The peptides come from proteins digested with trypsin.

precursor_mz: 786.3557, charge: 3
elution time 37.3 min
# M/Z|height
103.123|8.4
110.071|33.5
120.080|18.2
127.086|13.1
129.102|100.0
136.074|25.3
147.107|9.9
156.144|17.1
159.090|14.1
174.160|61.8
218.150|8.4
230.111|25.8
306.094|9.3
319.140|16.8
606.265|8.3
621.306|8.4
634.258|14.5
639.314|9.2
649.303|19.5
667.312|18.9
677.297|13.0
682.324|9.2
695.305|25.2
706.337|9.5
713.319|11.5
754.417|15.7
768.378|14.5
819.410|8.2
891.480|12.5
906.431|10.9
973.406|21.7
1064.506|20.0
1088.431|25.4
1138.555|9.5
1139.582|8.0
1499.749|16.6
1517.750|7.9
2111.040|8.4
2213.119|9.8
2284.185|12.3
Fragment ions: 110.071 = imm H | 120.080 = imm F | 127.086 = a2 | 136.074 = imm Y | 319.140 = y2 | 649.303 = int. PSQAQH | 819.410 = b8 | 973.406 = y8 | 1088.431 = y9
First choice: GPSQAQHISYSLDGGYTFEHY [90%]
PTMs: none
Error: +2.4 ppm
Share of listed intensity explained: 26%
Bonds covered: 4 of 20
Neutral mass: 2356.045 Da
Peptide ends: one end was not made by the enzyme